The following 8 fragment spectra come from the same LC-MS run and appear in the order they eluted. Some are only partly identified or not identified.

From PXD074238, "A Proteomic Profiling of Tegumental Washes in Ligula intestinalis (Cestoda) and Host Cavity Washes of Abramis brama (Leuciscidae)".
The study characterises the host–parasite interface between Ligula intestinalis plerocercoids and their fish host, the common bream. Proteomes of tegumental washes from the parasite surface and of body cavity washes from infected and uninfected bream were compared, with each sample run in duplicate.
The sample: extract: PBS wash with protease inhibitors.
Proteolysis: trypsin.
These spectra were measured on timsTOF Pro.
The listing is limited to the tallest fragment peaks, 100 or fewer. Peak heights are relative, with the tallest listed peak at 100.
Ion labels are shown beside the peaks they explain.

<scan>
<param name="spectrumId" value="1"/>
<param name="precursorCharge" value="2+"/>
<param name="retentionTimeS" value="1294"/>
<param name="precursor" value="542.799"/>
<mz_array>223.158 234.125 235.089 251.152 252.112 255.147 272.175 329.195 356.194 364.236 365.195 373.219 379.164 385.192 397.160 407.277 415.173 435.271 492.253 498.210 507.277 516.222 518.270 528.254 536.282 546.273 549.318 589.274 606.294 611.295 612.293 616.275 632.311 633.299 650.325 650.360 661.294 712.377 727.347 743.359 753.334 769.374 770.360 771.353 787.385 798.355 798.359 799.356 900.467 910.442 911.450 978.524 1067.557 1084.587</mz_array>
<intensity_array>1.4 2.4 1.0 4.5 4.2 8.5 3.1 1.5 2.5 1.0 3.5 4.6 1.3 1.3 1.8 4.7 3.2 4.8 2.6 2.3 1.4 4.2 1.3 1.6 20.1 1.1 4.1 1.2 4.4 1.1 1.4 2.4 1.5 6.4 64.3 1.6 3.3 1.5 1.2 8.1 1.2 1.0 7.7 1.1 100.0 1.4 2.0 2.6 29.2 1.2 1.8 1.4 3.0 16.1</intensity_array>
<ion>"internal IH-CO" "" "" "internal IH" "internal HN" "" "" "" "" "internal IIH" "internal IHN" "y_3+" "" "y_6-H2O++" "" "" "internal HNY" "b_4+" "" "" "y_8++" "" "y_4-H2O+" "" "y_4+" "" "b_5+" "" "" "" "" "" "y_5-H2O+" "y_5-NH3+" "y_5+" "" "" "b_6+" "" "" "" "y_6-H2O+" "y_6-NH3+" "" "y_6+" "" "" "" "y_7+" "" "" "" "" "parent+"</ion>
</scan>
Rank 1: AIIHNYT[+27.9949]PK (0.85); alternatively something else (0.15)
Mods: formylation on T7

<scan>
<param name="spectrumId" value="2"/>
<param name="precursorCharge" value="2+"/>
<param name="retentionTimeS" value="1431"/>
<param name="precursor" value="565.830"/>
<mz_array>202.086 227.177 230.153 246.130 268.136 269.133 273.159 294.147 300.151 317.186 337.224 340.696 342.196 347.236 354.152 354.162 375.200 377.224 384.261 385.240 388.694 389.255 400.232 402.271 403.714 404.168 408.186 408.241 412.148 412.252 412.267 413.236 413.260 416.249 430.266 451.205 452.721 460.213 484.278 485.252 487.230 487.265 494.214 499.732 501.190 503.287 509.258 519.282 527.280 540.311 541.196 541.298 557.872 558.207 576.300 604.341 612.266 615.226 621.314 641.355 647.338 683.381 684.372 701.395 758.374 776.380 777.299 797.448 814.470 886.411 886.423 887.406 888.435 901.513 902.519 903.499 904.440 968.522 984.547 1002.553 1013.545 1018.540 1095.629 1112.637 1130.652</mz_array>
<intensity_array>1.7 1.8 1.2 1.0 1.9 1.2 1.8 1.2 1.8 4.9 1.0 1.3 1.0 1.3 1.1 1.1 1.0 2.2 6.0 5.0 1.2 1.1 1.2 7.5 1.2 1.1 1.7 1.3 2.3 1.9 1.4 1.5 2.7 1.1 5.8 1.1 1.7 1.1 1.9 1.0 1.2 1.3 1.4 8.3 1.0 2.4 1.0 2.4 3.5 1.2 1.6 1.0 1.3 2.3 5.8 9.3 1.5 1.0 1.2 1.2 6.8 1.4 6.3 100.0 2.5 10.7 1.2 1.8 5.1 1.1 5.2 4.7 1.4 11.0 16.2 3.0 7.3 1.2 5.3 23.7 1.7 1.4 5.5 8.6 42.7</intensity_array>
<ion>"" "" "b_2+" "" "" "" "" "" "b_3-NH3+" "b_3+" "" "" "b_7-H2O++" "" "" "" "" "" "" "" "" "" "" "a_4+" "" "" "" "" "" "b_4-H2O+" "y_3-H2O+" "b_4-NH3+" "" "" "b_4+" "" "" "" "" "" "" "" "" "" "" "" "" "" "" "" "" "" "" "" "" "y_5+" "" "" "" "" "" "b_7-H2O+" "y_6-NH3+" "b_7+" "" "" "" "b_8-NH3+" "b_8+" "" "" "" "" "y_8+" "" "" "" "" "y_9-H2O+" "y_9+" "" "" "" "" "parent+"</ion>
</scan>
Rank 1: KTSIPSSLQR[+14.0157] (0.85); alternatively something else (0.15)
Mods: methylation on R10

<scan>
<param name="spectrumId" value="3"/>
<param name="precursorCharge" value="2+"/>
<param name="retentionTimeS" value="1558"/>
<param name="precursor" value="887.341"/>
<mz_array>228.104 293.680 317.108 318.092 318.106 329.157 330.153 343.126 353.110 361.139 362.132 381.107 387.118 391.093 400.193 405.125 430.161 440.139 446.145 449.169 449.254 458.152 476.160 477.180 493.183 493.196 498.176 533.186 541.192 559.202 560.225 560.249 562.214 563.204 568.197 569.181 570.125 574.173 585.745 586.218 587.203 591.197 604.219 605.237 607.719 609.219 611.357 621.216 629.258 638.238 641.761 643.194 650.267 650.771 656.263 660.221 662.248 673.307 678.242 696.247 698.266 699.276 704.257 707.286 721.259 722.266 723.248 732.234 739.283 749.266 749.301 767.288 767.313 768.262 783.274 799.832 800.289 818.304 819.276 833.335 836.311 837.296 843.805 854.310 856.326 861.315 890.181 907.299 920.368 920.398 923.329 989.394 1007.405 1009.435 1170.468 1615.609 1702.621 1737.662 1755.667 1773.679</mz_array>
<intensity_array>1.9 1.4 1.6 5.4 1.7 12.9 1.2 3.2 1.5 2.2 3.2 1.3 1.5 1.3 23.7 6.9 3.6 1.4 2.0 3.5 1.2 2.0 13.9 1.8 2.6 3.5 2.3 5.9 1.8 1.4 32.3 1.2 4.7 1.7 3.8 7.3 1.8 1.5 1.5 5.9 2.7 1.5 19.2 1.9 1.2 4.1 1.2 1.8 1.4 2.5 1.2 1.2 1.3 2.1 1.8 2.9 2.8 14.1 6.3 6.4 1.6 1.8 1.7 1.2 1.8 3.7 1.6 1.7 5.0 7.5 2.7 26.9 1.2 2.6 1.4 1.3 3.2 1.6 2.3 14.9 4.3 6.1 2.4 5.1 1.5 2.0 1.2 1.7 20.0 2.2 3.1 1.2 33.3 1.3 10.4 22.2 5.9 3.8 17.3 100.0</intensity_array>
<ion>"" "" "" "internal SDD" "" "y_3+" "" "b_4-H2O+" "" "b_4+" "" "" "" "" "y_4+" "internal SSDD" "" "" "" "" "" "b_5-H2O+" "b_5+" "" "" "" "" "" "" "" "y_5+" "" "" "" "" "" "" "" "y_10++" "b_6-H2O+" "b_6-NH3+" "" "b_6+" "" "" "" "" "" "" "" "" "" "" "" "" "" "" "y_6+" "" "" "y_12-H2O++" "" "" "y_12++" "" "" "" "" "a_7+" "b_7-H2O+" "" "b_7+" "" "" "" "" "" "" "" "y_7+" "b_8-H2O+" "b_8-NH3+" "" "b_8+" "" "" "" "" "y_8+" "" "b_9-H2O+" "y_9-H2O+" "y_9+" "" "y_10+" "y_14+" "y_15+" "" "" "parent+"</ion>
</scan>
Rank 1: ASSDDQYSSC[+57.0215]LC[+57.0215]AN[-17.0265]GR (0.70); alternatively something else (0.30)

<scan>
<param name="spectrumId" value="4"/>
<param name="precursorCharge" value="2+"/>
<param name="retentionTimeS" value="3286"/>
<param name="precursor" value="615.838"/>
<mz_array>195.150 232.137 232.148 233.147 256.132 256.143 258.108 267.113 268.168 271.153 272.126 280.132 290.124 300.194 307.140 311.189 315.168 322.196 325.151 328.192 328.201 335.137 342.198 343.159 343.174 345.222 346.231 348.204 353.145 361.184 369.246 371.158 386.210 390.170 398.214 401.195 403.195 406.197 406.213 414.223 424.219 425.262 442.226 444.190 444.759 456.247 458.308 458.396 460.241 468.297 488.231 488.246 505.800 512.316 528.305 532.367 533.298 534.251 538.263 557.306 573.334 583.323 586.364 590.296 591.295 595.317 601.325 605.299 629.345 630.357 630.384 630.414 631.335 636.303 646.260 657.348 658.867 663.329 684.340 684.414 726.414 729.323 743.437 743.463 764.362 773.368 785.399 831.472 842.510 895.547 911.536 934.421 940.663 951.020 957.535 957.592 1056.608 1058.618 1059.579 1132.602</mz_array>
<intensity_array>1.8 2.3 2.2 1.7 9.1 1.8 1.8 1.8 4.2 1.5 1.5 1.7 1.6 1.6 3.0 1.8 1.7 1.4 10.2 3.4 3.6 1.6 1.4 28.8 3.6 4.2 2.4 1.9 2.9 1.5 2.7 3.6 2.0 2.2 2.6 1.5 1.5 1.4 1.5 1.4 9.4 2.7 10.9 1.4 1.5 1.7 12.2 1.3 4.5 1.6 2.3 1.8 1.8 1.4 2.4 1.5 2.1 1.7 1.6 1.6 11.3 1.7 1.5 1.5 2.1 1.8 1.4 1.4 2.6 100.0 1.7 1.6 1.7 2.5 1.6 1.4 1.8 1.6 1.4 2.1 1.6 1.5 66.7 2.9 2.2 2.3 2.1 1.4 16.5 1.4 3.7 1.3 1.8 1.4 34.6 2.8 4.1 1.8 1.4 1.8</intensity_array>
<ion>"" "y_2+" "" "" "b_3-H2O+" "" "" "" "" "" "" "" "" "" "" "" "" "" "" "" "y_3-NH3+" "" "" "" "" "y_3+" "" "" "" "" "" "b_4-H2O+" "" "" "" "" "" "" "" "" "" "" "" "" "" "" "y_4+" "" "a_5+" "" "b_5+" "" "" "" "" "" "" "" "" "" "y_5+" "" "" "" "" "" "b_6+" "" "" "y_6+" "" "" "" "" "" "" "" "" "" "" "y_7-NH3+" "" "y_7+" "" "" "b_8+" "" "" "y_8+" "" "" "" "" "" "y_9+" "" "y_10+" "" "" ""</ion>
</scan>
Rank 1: SSVS[+27.9949]VIGDILGR (0.45); alternatively SSVS[+27.9949]VLGDILGR (0.45)
Mass alone cannot separate the I and L versions.

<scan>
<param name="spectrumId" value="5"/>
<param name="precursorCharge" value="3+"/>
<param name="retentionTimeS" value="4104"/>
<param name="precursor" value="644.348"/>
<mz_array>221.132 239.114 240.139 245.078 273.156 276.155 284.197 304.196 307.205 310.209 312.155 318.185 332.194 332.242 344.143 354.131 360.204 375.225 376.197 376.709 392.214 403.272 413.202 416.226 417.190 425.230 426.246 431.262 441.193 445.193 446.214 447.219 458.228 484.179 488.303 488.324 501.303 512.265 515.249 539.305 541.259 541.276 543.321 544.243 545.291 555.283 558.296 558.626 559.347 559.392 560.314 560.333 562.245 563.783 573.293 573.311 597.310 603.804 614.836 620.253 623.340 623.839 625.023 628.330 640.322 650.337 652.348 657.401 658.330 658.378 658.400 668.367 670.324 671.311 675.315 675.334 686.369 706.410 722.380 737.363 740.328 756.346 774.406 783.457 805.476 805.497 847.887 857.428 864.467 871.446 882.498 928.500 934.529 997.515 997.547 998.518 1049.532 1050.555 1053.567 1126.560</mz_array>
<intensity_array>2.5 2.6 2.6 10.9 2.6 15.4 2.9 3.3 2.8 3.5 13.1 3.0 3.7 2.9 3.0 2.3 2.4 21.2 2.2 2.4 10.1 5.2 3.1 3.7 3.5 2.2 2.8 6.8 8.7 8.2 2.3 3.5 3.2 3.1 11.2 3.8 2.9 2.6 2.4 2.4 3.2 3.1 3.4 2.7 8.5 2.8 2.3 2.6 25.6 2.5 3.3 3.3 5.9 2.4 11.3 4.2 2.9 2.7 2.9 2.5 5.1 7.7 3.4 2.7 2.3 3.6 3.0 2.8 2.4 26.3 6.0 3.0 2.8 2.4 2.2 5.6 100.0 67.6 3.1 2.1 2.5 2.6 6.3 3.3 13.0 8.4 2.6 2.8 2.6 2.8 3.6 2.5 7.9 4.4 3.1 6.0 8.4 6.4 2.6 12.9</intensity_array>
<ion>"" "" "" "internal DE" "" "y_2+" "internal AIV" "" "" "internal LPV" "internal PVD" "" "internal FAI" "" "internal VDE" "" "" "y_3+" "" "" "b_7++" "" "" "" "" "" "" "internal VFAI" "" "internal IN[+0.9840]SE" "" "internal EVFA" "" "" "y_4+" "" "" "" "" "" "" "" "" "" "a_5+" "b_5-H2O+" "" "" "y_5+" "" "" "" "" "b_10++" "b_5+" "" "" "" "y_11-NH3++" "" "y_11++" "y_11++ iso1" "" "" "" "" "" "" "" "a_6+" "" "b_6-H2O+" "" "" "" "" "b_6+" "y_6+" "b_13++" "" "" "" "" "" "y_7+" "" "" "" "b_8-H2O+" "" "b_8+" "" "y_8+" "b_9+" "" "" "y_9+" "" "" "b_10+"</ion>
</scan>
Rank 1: KIN[+0.9840]SELPVDEVFAIVEK (0.95)
Mods: deamidation on N3

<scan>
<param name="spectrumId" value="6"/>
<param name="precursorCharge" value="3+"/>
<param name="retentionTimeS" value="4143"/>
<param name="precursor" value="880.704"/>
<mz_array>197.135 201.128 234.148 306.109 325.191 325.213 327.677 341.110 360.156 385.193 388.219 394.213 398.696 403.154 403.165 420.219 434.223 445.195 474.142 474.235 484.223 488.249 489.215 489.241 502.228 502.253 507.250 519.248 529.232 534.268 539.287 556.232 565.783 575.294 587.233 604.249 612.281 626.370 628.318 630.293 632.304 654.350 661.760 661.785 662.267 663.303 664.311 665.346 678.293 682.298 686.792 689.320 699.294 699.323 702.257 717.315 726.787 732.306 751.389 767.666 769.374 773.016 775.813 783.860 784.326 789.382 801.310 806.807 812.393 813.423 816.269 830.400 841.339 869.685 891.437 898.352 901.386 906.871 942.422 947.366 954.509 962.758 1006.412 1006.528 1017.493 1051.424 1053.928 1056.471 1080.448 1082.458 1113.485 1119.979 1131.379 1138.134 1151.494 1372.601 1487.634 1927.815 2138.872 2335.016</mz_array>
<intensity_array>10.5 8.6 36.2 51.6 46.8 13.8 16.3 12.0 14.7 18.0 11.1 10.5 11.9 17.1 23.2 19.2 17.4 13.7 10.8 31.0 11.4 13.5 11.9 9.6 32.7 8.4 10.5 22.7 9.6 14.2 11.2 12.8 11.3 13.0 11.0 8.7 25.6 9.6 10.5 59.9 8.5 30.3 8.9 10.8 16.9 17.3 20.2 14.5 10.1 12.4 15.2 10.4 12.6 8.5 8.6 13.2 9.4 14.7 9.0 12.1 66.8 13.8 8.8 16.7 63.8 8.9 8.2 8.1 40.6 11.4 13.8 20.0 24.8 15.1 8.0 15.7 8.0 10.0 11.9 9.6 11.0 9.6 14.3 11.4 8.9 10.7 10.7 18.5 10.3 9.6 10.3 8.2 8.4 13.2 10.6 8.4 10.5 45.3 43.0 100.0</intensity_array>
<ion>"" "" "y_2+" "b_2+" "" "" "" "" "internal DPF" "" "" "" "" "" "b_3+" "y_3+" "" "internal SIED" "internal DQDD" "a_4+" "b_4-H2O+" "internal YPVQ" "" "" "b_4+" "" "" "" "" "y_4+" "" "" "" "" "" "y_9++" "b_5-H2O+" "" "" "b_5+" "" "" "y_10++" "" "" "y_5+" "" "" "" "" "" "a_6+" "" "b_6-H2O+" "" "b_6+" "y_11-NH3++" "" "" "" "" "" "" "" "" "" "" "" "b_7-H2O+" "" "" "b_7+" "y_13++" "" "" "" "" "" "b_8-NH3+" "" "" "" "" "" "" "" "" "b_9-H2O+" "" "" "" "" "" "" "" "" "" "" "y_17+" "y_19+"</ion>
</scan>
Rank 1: [+27.9949]-NYPVQSIEDPFDQDDWENWSK (0.90)
Mods: formylation on the N-terminus

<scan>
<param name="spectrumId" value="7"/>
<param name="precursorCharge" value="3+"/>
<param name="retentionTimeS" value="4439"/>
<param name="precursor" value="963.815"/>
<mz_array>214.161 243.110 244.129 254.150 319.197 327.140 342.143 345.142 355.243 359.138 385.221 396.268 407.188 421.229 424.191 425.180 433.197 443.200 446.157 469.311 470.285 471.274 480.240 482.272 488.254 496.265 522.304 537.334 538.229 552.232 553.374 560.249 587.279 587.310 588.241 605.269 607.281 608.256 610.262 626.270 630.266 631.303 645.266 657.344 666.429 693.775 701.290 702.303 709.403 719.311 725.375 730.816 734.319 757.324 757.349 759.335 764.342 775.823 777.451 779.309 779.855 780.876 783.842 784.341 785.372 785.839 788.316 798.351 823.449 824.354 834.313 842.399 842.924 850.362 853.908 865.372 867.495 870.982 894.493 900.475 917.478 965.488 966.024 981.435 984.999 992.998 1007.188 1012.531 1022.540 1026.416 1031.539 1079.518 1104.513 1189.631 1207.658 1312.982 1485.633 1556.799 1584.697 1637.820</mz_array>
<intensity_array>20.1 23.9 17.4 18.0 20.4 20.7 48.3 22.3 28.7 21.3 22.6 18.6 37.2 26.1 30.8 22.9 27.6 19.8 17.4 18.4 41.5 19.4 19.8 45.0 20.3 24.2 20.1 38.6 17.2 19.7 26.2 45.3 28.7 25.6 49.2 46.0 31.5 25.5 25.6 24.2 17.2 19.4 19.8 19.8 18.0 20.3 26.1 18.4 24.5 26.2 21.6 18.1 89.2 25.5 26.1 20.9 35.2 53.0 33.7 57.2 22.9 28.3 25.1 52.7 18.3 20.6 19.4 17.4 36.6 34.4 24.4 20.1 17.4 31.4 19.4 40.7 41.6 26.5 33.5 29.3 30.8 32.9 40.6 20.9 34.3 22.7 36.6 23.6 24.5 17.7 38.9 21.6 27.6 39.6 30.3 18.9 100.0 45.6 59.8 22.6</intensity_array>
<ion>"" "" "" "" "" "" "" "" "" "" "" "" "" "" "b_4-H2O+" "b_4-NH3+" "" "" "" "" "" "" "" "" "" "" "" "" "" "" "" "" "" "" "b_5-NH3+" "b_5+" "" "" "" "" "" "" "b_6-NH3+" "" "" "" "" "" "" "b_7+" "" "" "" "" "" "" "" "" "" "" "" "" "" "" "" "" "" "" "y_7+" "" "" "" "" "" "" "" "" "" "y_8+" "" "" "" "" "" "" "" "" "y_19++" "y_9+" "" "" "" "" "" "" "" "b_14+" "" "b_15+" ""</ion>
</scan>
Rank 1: QQNAYGGFSSTQDTVVALQALSLYATK[+27.9949] (0.30); alternatively QQNAYGGFSSTQDTVVALQALS[+27.9949]LYATK (0.05); alternatively something else (0.65)
These differ only in where the modification sits.

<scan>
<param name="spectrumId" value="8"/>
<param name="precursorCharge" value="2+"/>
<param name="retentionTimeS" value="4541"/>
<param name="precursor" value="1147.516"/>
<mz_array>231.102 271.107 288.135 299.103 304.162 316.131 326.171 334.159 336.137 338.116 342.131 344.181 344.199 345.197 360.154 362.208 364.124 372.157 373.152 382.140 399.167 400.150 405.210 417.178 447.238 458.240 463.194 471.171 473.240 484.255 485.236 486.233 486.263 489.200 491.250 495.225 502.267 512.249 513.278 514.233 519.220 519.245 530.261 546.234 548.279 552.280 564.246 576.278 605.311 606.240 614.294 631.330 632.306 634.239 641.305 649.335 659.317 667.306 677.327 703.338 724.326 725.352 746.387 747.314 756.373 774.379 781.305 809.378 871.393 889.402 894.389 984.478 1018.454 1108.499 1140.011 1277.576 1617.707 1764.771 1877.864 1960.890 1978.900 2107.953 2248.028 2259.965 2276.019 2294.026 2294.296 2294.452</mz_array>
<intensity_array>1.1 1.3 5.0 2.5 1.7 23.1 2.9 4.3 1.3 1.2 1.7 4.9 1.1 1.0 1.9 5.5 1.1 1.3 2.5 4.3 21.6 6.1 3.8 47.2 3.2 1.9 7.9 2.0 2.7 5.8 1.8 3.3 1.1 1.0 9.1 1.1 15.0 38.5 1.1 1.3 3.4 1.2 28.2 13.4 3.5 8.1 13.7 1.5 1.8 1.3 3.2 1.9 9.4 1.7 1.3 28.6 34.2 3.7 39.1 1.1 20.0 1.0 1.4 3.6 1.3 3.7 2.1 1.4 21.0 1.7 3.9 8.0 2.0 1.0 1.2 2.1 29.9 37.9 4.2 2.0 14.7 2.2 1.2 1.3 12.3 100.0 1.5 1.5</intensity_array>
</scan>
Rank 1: unassigned